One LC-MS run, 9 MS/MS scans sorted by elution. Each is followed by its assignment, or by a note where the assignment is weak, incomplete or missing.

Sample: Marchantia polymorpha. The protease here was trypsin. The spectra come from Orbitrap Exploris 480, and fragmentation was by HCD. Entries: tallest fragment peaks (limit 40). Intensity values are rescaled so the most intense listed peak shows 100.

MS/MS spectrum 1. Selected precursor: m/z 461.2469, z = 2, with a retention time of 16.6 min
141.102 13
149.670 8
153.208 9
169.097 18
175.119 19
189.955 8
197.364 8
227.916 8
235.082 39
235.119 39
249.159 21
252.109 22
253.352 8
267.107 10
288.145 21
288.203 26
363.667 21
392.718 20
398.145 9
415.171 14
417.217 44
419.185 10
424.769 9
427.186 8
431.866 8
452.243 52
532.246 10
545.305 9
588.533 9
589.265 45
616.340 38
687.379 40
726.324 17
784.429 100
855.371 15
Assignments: 141.102: internal PA-CO, 169.097: internal PA, 175.119: y1+, 235.119: b2+, 288.145: b3-H2O+, 288.203: y2+, 392.718: y7++, 452.243: parent-H2O++, 545.305: y4+, 616.340: y5+, 687.379: y6+, 784.429: y7+
Candidate sequences:
1. HPAAQELR - 95%
Chemical formula: C39H64N14O12
Bond coverage: 6 of 7
Measured neutral mass: 920.479 Da
Stretches of unproven order: Q5-E6
Probably co-isolated: NHYIEHGDAGNR, 3+, precursor 461.54. Ions: 252.109: b2+, 415.171: b3+, 417.217: y4+, 532.246: y5+, 589.265: y6+, 726.324: y7+, 855.371: y8+

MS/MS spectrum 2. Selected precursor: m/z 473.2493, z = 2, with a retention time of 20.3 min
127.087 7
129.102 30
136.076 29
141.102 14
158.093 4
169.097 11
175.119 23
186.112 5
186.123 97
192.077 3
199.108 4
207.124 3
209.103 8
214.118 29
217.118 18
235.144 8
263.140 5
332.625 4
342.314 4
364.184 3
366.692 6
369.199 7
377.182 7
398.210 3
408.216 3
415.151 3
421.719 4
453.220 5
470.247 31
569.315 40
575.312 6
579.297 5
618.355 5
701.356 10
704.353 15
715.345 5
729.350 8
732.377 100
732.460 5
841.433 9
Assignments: 136.076: imm. Y, 158.093: y1-NH3+, 175.119: y1+, 186.123: a2+, 214.118: b2+, 235.144: internal VY-CO, 263.140: internal VY, 364.184: internal YVT, 366.692: y6++, 369.199: y3+, 377.182: b3+, 453.220: y4-NH3+, 470.247: y4+, 569.315: y5+, 715.345: y6-NH3+, 732.377: y6+
Candidate sequences:
1. NVYVTGHR - 90%
Chemical formula: C41H64N14O12
Bond coverage: 5 of 7
Measured neutral mass: 944.484 Da
Stretches of unproven order: N1-V2, G6-H7

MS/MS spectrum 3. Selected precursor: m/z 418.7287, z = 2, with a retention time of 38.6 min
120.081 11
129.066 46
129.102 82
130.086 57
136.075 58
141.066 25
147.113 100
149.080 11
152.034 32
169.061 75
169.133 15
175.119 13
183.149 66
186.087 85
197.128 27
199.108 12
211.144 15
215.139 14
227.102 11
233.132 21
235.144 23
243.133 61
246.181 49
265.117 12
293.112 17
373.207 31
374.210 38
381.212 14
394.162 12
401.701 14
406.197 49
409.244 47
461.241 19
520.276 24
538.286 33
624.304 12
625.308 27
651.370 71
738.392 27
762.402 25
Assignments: 129.102: y1-H2O+, 130.086: y1-NH3+, 136.075: imm. Y, 147.113: y1+, 169.061: b2-NH3+, 186.087: b2+, 215.139: internal LE-CO, 243.133: internal LE, 246.181: y2+, 265.117: internal EY-CO, 293.112: internal EY, 381.212: y6-H2O++, 406.197: internal LEY, 409.244: y3+, 520.276: y4-H2O+, 538.286: y4+, 651.370: y5+, 762.402: y6-NH3+
Candidate sequences:
1. GQLEYVK - 95%
Chemical formula: C38H61N9O12
Bond coverage: 5 of 6
Measured neutral mass: 835.443 Da
Stretches of unproven order: G1-Q2

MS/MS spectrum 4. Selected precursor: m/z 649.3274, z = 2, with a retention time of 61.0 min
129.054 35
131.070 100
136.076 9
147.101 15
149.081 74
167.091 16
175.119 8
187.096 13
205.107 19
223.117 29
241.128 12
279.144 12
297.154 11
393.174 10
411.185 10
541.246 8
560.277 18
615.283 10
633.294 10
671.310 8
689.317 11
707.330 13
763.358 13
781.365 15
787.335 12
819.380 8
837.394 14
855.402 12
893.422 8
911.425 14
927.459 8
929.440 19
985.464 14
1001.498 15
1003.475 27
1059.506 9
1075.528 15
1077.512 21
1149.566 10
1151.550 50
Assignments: none
Candidate sequences: no reliable match
Measured neutral mass: 1296.640 Da

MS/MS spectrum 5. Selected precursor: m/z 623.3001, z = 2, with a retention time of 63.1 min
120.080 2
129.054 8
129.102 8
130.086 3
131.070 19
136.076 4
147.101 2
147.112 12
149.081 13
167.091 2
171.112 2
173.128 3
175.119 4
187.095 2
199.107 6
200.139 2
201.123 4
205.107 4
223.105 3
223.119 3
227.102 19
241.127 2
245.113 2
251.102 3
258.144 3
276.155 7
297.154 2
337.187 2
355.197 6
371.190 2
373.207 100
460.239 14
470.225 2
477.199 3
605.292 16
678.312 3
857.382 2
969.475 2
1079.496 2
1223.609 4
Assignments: none
Candidate sequences: not identified
Measured neutral mass: 1244.586 Da

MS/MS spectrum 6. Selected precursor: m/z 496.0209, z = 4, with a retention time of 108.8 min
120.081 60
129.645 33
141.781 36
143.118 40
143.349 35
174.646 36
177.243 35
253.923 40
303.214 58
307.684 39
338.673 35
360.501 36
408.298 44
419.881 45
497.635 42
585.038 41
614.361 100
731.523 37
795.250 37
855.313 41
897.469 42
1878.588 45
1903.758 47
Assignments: none
Candidate sequences: no peptide assigned
Measured neutral mass: 1980.054 Da

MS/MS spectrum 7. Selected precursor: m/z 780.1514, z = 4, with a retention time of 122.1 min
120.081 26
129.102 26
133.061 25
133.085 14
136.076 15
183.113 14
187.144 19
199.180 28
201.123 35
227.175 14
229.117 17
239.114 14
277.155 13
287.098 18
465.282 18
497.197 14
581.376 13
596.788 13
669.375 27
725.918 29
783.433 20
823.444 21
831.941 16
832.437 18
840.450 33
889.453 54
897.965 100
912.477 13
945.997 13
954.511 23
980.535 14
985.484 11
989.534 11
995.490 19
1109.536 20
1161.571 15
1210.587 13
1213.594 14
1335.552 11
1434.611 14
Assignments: none
Candidate sequences: unassigned
Measured neutral mass: 3116.576 Da

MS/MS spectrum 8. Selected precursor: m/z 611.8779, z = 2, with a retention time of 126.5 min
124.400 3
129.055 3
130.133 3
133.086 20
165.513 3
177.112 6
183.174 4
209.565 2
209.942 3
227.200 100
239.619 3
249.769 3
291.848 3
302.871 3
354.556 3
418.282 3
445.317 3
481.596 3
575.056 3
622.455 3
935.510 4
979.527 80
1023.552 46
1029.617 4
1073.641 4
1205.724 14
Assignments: none
Candidate sequences: unassigned
Measured neutral mass: 1221.741 Da

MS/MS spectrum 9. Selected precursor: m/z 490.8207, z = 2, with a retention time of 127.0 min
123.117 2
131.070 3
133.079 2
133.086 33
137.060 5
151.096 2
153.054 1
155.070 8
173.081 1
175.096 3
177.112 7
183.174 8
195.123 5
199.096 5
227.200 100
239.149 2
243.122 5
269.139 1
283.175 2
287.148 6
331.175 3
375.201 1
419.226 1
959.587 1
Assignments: none
Candidate sequences: not identified
Measured neutral mass: 979.627 Da